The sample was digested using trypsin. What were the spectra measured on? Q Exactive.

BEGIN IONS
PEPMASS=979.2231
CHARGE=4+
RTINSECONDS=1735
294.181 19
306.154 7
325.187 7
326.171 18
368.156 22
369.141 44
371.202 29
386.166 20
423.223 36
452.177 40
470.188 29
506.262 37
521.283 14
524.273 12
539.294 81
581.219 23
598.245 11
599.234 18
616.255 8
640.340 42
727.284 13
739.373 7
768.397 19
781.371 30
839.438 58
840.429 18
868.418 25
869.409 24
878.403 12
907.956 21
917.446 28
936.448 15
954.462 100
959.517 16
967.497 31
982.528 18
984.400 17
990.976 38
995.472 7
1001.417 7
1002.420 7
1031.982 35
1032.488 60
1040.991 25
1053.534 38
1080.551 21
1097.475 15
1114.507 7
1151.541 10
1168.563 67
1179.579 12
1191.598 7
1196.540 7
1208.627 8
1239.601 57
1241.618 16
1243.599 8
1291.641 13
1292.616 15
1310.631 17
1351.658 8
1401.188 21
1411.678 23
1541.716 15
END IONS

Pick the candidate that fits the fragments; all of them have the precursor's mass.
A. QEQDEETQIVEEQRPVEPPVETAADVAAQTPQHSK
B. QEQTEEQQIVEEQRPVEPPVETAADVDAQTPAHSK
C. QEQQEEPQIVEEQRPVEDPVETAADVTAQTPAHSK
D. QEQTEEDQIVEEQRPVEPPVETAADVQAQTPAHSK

B

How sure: 0.99
What each peak is: {"internal PPV": 294.181, "internal PAH": 306.154, "internal PVE": 326.171, "b3-H2O": 368.156, "b3-NH3": 369.141, "y3": 371.202, "b3": 386.166, "internal PVEP": 423.223, "b4-NH3": 470.188, "y5-H2O": 521.283, "internal PPVET": 524.273, "y5": 539.294, "b5-H2O": 598.245, "b5-NH3": 599.234, "b5": 616.255, "y6": 640.340, "b6-H2O": 727.284, "y7": 768.397, "y8": 839.438, "b14-H2O++": 869.409, "b14++": 878.403, "y18++": 917.446, "y9-H2O": 936.448, "y9": 954.462, "b8-NH3": 984.400, "b8": 1001.417, "b8 M+1": 1002.420, "b17-H2O++": 1031.982, "b17-NH3++": 1032.488, "b17++": 1040.991, "y10": 1053.534, "b9-NH3": 1097.475, "b9": 1114.507, "y11-NH3": 1151.541, "y11": 1168.563, "b10-NH3": 1196.540, "y12": 1239.601, "b21-NH3++": 1243.599, "y13-H2O": 1292.616, "y13": 1310.631, "y14": 1411.678}